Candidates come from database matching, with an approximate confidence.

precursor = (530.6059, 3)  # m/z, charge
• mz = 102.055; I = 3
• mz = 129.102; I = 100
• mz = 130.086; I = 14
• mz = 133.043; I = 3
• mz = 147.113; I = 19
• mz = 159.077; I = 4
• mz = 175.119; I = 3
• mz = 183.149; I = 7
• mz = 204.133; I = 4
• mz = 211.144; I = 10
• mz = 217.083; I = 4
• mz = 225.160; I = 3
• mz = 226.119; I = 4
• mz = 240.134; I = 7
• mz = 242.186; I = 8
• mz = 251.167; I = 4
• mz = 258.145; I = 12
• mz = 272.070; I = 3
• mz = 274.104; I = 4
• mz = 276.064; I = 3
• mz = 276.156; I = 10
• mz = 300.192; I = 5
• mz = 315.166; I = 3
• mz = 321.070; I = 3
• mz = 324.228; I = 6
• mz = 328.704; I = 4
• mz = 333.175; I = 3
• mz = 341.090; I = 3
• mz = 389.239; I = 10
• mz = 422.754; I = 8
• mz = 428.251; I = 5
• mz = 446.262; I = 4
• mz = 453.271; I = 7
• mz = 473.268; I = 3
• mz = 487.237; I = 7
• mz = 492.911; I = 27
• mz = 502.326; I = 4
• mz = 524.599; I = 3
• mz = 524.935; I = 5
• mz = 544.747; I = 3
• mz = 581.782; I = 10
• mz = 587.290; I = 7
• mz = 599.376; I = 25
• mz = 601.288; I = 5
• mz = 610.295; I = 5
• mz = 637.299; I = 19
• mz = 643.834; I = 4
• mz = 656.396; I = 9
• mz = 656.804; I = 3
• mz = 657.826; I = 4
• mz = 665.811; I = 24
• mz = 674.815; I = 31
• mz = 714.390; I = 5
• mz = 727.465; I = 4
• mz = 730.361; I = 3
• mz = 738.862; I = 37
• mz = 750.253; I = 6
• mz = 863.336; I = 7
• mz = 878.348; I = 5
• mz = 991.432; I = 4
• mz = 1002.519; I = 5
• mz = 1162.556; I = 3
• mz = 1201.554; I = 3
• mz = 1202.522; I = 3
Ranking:
  LKE(+57.02)C(+57.02)C(+57.02)DKPLLEK, 90%
PTMs: carbamidomethylation on E3, carbamidomethylation on C4 and carbamidomethylation on C5 | Calculated monoisotopic mass: 1588.7953 Da | Mass error: +0.4 ppm | Intensity explained: 75% | Bond coverage: 10 of 11 | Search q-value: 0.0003 | From protein: Albumin (ALB, P02769) | Protein positions: 298-309 | Taxon: Bos taurus | Neutral mass: 1588.796 Da | Residues the ladder does not order: C5-D6
Annotated peaks:
• mz = 102.055; I = 3; id = imm. E
• mz = 129.102; I = 100; id = y1-H2O
• mz = 130.086; I = 14; id = y1-NH3
• mz = 133.043; I = 3; id = imm. C(cam)
• mz = 147.113; I = 19; id = y1
• mz = 159.077; I = 4; id = none
• mz = 175.119; I = 3; id = none
• mz = 183.149; I = 7; id = internal-PL-CO
• mz = 204.133; I = 4; id = none
• mz = 211.144; I = 10; id = internal-PL
• mz = 217.083; I = 4; id = none
• mz = 225.160; I = 3; id = b2-NH3
• mz = 226.119; I = 4; id = none
• mz = 240.134; I = 7; id = none
• mz = 242.186; I = 8; id = b2
• mz = 251.167; I = 4; id = none
• mz = 258.145; I = 12; id = y2-H2O
• mz = 272.070; I = 3; id = none
• mz = 274.104; I = 4; id = none
• mz = 276.064; I = 3; id = internal-C(+57.02)D
• mz = 276.156; I = 10; id = y2
• mz = 300.192; I = 5; id = y5++
• mz = 315.166; I = 3; id = internal-KE(+57.02)
• mz = 321.070; I = 3; id = internal-C(+57.02)C(+57.02)
• mz = 324.228; I = 6; id = internal-PLL
• mz = 328.704; I = 4; id = none
• mz = 333.175; I = 3; id = none
• mz = 341.090; I = 3; id = none
• mz = 389.239; I = 10; id = y3
• mz = 422.754; I = 8; id = none
• mz = 428.251; I = 5; id = b3
• mz = 446.262; I = 4; id = none
• mz = 453.271; I = 7; id = internal-PLLE
• mz = 473.268; I = 3; id = none
• mz = 487.237; I = 7; id = none
• mz = 492.911; I = 27; id = y11+++
• mz = 502.326; I = 4; id = y4
• mz = 524.599; I = 3; id = precursor-H2O+++
• mz = 524.935; I = 5; id = precursor-NH3+++
• mz = 544.747; I = 3; id = b8++
• mz = 581.782; I = 10; id = y9++
• mz = 587.290; I = 7; id = none
• mz = 599.376; I = 25; id = y5
• mz = 601.288; I = 5; id = b9++
• mz = 610.295; I = 5; id = none
• mz = 637.299; I = 19; id = none
• mz = 643.834; I = 4; id = none
• mz = 656.396; I = 9; id = none
• mz = 656.804; I = 3; id = none
• mz = 657.826; I = 4; id = b10++
• mz = 665.811; I = 24; id = y10-H2O++
• mz = 674.815; I = 31; id = y10++
• mz = 714.390; I = 5; id = none
• mz = 727.465; I = 4; id = y6
• mz = 730.361; I = 3; id = none
• mz = 738.862; I = 37; id = y11++
• mz = 750.253; I = 6; id = none
• mz = 863.336; I = 7; id = b6
• mz = 878.348; I = 5; id = none
• mz = 991.432; I = 4; id = b7
• mz = 1002.519; I = 5; id = y8
• mz = 1162.556; I = 3; id = y9
• mz = 1201.554; I = 3; id = none
• mz = 1202.522; I = 3; id = none

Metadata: In terms of species, the sample is from Mus musculus. Sample conditions: material: keratinocytes; genotype: Cre-inducible TurboID-MAP3K1 transgenic. The protein sample was treated with trypsin for digestion. Acquisition details: instrument Orbitrap Eclipse, fragmentation HCD.